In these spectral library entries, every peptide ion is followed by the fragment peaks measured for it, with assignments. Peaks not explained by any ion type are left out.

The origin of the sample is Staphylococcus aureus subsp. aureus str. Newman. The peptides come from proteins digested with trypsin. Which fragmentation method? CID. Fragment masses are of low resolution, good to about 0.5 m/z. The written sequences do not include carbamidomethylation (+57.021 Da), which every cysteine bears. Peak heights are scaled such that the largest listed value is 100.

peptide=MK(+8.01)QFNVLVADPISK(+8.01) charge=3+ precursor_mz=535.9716
268.14	6	b2
369.16	16	y7 2+
378.79	11	b6 2+
425.74	18	y8 2+
435.10	38	b7 2+
452.41	13	y4
520.23	22	b9 2+
567.29	27	y5
638.39	79	y6
639.52	5	y6 13C
657.42	6	b5
737.49	100	y7
756.43	24	b6
832.55	8	y8-H2O
850.61	23	y8
869.54	22	b7
870.52	5	b7 13C
Confidence: almost certain

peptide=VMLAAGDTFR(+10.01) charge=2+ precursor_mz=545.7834
203.12	20	a2
231.09	21	b2
316.19	5	a3
344.21	20	b3
387.30	11	a4
415.33	22	b4
430.74	33	y8 2+
433.37	9	y3
458.40	11	a5
486.28	52	b5
496.41	9	y9 2+
536.63	49	prec-H2O 2+
605.38	91	y5
676.43	62	y6
747.46	74	y7
860.53	100	y8
991.64	4	y9
Confidence: almost certain

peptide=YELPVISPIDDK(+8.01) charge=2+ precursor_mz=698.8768
265.08	11	a2
293.06	26	b2
406.16	14	b3
496.25	15	y9 2+
552.78	34	y10 2+
595.37	7	y5
602.30	5	b5
682.35	21	y6
683.47	2	y6 13C
715.33	8	b6
716.42	1	b6 13C
795.49	8	y7
802.51	3	b7
894.63	2	y8
991.60	100	y9
992.43	2	y9 13C
1104.66	13	y10
Confidence: almost certain